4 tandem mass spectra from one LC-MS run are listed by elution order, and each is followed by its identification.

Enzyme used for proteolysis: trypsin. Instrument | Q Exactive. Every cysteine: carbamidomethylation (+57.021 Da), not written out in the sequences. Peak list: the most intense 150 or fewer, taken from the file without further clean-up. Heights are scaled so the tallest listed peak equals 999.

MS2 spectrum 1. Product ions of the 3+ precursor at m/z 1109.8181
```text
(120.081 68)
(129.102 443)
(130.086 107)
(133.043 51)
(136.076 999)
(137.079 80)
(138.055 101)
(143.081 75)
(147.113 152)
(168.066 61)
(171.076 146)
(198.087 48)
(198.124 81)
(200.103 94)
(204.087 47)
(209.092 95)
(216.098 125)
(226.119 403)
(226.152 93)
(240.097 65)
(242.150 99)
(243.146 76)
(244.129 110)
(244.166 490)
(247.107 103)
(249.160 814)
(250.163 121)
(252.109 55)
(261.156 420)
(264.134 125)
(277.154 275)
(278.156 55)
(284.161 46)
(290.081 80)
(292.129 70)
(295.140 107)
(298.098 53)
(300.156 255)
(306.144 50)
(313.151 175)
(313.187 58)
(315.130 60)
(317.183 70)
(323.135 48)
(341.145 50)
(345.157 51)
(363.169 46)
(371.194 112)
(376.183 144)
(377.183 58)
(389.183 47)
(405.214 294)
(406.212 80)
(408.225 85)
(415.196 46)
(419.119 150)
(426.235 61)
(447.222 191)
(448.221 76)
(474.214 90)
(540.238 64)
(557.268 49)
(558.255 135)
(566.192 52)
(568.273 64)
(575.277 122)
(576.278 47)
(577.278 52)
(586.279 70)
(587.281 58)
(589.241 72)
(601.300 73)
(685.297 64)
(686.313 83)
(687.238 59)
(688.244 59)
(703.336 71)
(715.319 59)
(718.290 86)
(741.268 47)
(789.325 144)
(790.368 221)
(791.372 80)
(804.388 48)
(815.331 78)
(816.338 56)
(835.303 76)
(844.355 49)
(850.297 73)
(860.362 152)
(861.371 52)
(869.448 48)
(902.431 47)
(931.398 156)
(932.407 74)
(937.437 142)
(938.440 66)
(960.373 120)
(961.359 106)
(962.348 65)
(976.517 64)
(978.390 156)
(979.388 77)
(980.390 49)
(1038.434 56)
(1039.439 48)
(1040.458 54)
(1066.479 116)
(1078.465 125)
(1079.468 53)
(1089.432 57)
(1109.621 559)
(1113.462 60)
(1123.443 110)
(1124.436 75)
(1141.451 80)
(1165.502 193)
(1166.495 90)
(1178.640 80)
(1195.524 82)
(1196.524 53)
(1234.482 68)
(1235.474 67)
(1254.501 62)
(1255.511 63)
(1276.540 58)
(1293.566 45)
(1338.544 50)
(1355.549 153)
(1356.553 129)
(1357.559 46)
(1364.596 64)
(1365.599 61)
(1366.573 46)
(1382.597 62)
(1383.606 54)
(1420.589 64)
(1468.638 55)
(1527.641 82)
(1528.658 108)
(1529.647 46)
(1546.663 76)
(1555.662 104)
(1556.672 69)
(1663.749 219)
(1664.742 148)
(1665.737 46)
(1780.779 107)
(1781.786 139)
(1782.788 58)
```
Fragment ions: 120.08: F immonium | 129.10: y1-H2O | 130.09: y1-NH3 | 133.04: C(cam) immonium | 136.08: Y immonium | 137.08: Y immonium M+1 | 147.11: y1 | 198.09: internal QS-H2O | 198.12: internal PQ-CO | 200.10: internal QA | 216.10: internal QS | 226.12: internal PQ | 242.15: internal LQ | 243.15: y2-H2O | 244.13: y2-NH3 | 249.16: a2 | 250.16: a2 M+1 | 252.11: internal HN | 261.16: y2 | 264.13: internal QY-CO | 277.15: b2 | 278.16: b2 M+1 | 290.08: internal CE | 292.13: internal QY | 295.14: internal PQS-H2O | 298.10: internal CH | 313.15: internal PQS | 315.13: internal QAD | 376.18: y3 | 377.18: y3 M+1 | 389.18: internal YPQ | 405.21: b3 | 415.20: internal SQQA | 426.24: internal PQSI | 447.22: y4 | 448.22: y4 M+1 | 540.24: internal CHNK | 557.27: y5-H2O | 558.26: y5-NH3 | 566.19: internal CEEF | 568.27: b4 | 575.28: y5 | 576.28: y5 M+1 | 577.28: y5 M+2 | 686.31: y6-NH3 | 703.34: y6 | 790.37: y7 | 791.37: y7 M+1 | 937.44: y8 | 938.44: y8 M+1 | 1066.48: y9 | 1123.44: b9-NH3 | 1195.52: y10 | 1196.52: y10 M+1 | 1254.50: b10 | 1255.51: b10 M+1 | 1355.55: y11 | 1356.55: y11 M+1 | 1357.56: y11 M+2 | 1364.60: b11-H2O | 1365.60: b11-H2O M+1 | 1382.60: b11 | 1383.61: b11 M+1 | 1468.64: y12 | 1527.64: b12-H2O | 1555.66: y13 | 1556.67: y13 M+1 | 1780.78: y15 | 1781.79: y15 M+1 | 1782.79: y15 M+2
Interpretation: YLQYGSMCHNKYPQSICEEFSQQADNK as its M+2 isotope, probability 0.98

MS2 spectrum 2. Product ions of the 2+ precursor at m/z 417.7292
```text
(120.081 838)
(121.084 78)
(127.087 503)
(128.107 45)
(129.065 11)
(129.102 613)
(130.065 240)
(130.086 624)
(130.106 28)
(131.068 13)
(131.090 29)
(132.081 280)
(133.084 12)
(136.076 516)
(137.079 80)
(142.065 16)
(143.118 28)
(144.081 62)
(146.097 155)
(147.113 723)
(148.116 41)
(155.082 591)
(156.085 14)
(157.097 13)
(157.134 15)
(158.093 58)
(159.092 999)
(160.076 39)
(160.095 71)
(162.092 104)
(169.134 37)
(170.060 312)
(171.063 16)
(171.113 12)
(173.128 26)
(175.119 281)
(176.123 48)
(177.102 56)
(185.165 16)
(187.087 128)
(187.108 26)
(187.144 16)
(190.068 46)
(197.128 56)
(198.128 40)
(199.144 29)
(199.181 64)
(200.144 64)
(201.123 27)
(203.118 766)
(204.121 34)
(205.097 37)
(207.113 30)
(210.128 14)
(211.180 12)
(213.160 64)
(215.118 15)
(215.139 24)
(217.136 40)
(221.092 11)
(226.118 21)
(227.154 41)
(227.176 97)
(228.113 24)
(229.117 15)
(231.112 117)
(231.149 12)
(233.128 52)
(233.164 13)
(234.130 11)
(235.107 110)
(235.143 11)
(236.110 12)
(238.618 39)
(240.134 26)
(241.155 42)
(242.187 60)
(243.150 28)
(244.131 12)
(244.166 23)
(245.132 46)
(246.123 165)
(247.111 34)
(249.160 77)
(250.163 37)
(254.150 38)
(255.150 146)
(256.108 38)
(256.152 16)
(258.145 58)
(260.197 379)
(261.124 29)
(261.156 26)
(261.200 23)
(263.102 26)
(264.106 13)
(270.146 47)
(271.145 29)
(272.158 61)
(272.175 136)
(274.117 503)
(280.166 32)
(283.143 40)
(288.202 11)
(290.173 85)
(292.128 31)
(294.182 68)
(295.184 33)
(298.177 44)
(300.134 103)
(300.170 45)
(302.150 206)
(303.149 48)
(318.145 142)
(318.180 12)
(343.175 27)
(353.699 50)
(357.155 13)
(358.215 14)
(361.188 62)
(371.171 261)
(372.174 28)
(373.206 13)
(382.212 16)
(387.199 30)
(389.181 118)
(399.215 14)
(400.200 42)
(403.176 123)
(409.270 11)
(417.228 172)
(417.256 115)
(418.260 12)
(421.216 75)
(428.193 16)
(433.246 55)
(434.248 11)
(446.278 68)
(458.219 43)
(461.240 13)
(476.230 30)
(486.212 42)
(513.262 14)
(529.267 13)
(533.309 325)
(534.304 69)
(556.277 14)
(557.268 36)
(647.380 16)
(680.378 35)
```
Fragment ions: 120.08: F immonium | 121.08: F immonium M+1 | 127.09: a2 | 129.10: y1-H2O | 130.09: y1-NH3 | 130.11: y1-H2O M+1 | 131.09: y1-NH3 M+1 | 147.11: y1 | 148.12: y1 M+1 | 155.08: b2 | 156.09: b2 M+1 | 159.09: W immonium | 160.10: W immonium M+1 | 177.10: internal GF-CO | 205.10: internal GF | 207.11: internal FS-CO | 235.11: internal FS | 236.11: internal FS M+1 | 242.19: y2-H2O | 246.12: internal SW-CO | 256.11: internal SW-H2O | 260.20: y2 | 261.20: y2 M+1 | 272.18: internal WI-CO | 274.12: internal SW | 292.13: internal GFS | 300.17: internal WI | 302.15: b3 | 361.19: a4 | 371.17: b4-H2O | 372.17: b4-H2O M+1 | 389.18: b4 | 446.28: y3 | 533.31: y4 | 680.38: y5
Interpretation: [+26.0157]-AGFSWIK, probability 0.85

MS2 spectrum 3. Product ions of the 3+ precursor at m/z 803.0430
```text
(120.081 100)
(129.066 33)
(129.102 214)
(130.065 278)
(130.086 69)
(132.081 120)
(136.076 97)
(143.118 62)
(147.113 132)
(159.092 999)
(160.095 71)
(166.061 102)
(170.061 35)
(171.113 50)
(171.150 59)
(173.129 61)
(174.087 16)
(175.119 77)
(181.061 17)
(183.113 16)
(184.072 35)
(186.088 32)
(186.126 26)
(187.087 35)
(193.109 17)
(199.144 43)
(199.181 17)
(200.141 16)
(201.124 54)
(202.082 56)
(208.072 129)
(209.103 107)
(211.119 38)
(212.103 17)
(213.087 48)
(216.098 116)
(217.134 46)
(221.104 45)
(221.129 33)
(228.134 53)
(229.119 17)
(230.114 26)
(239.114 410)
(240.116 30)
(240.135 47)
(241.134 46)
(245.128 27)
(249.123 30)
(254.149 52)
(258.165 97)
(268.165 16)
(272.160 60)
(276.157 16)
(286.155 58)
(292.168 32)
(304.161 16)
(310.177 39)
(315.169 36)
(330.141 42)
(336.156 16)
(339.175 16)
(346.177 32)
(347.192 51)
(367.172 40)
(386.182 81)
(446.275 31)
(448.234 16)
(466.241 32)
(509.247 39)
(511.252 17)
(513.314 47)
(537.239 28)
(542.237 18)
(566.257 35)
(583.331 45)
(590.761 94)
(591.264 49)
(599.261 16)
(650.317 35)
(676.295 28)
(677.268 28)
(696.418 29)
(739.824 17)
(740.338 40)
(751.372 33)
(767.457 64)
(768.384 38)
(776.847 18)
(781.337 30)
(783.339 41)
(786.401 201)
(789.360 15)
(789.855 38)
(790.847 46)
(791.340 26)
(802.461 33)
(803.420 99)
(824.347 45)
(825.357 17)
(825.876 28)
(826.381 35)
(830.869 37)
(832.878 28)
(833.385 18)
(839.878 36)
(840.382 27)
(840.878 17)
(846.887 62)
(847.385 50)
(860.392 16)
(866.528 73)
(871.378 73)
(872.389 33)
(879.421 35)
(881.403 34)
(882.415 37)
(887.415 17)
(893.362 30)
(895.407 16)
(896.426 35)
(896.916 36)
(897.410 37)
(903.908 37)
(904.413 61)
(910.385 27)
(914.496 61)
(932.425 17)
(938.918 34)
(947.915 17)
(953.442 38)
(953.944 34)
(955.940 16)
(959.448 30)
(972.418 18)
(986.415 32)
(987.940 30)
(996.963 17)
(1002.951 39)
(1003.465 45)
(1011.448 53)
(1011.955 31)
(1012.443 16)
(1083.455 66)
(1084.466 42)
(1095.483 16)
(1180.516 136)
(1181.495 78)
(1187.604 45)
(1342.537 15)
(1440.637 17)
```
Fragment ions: 136.08: Y immonium | 175.12: y1 | 201.12: a2 | 229.12: b2 | 448.23: y3 | 509.25: a5 | 537.24: b5 | 542.24: y8++ | 590.76: y9++ | 591.26: y9++ M+1 | 650.32: b6 | 740.34: y5 | 751.37: b7 | 871.38: y6 | 872.39: y6 M+1 | 879.42: b8 | 986.42: y7 | 1083.46: y8 | 1084.47: y8 M+1 | 1095.48: b10-H2O | 1180.52: y9
Interpretation: LDGNHLTQM[+15.9949]SLPPDMYECLR as its M+1 isotope, probability 0.85

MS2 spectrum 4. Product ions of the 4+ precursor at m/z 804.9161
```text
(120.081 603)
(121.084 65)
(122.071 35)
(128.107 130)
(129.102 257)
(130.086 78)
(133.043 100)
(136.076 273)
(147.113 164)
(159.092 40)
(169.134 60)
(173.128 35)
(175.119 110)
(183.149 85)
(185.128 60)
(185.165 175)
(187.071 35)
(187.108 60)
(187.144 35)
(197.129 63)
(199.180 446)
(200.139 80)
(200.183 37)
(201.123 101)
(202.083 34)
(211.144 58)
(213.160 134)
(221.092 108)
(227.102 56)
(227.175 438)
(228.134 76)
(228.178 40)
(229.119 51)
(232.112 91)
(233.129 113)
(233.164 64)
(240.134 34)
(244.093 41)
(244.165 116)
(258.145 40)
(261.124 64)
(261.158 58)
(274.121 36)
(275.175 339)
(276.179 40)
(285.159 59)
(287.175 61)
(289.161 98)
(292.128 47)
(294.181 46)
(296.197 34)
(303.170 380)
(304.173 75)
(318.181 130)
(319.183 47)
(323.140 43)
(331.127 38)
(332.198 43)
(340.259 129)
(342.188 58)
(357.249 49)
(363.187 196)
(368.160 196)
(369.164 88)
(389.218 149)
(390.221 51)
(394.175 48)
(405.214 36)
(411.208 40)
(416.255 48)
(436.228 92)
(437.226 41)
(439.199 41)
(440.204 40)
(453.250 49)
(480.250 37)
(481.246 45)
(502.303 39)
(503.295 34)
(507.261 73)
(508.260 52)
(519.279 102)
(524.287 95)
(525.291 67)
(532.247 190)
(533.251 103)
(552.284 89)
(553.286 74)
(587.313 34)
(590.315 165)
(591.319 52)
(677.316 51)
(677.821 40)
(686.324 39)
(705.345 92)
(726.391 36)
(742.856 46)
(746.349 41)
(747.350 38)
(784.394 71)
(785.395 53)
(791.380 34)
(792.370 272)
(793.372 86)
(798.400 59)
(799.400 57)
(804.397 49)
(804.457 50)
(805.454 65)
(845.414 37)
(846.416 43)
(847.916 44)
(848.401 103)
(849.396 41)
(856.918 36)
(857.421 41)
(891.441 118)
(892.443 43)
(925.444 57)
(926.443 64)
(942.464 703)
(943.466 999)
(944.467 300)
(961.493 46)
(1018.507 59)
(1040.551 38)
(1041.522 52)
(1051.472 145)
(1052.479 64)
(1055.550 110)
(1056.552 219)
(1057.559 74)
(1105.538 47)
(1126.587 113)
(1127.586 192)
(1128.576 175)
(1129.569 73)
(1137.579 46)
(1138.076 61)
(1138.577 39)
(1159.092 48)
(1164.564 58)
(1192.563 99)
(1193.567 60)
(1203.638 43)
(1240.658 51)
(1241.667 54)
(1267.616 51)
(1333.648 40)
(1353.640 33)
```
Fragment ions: 120.08: F immonium | 121.08: F immonium M+1 | 129.10: y1-H2O | 130.09: y1-NH3 | 133.04: C(cam) immonium | 147.11: y1 | 199.18: a2 | 200.18: a2 M+1 | 227.18: b2 | 228.13: internal AGV | 228.18: b2 M+1 | 244.09: internal DAG | 258.15: y2-H2O | 331.13: internal SDAG | 340.26: b3 | 363.19: y3 | 519.28: y5 | 590.32: y6 | 591.32: y6 M+1 | 705.35: y7 | 792.37: y8 | 793.37: y8 M+1 | 891.44: y9 | 892.44: y9 M+1 | 926.44: y25+++ | 961.49: b17-NH3++ | 1051.47: y10 | 1052.48: y10 M+1 | 1164.56: y11 | 1203.64: b21-H2O++
Interpretation: LLLVEPEGIKMEHTFNSLLCVSDAGVSEK as its M+1 isotope, probability 0.90